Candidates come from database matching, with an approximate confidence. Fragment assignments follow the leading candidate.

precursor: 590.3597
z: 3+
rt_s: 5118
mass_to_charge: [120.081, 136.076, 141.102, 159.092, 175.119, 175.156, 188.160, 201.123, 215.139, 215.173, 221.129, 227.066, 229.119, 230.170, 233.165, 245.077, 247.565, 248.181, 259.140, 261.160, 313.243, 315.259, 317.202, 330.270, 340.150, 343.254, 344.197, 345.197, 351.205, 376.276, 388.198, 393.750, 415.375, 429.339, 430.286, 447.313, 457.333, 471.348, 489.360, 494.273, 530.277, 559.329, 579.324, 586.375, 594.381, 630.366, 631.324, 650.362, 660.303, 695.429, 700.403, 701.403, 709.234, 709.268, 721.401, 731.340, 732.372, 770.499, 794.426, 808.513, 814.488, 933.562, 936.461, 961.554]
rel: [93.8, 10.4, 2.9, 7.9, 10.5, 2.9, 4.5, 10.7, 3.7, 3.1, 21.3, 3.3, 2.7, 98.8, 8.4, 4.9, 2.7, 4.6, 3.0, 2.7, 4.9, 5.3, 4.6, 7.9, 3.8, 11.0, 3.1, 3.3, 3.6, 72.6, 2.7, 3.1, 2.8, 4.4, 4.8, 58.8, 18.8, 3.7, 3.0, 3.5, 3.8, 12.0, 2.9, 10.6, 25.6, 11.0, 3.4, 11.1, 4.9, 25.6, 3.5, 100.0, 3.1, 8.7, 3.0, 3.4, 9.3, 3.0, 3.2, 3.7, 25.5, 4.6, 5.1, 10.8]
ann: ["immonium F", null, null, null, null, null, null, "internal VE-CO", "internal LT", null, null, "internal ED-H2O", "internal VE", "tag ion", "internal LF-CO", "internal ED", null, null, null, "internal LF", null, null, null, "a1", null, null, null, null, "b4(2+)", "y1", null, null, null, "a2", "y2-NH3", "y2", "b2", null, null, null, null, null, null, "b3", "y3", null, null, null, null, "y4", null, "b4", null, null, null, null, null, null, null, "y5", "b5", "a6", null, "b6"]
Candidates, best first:
- K[+229.1629]VEDLFLTFAK[+229.1629] | 95%
PTMs: a TMT 6/10/11-plex tag on K1 and a TMT 6/10/11-plex tag on K11 | Theoretical neutral mass: 1768.0541 Da | Error: +1.8 ppm | Intensity explained: 73% | Bond coverage: 9 of 10 | Neutral mass: 1768.057 Da | Stretches of unproven order: K1-V2

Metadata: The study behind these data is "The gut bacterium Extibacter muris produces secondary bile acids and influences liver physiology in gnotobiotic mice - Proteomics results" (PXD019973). The specimen is from Mus musculus. The sample: material: liver. The digestion used trypsin. Mass spectrometer used: Q Exactive HF.